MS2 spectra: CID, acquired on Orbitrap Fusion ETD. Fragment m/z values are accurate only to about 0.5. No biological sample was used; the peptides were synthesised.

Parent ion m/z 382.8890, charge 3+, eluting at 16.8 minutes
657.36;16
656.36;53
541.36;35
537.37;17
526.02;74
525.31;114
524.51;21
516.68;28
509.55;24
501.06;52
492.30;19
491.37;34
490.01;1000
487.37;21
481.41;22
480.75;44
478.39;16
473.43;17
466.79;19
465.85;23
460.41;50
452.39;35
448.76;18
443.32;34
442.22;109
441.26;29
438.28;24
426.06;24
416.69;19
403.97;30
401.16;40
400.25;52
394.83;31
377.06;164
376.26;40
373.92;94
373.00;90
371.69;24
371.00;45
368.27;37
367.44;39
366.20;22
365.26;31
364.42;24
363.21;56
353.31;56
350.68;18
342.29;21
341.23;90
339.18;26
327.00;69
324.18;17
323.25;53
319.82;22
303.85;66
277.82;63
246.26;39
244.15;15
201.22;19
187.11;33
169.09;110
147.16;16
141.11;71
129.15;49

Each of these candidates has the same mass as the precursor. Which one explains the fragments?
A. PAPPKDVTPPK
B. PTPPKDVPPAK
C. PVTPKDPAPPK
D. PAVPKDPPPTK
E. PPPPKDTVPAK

Candidate A.

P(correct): 99%
Ions assigned:
490.01  y9²⁺
377.06  p-H2O³⁺
525.31  y10²⁺
169.09  b2
442.22  y4
341.23  y3
141.11  a2
363.21  b4
323.25  y3-H2O
656.36  y6
541.36  y5
491.37  b5
443.32  y4 isotope
441.26  y8²⁺
657.36  y6 isotope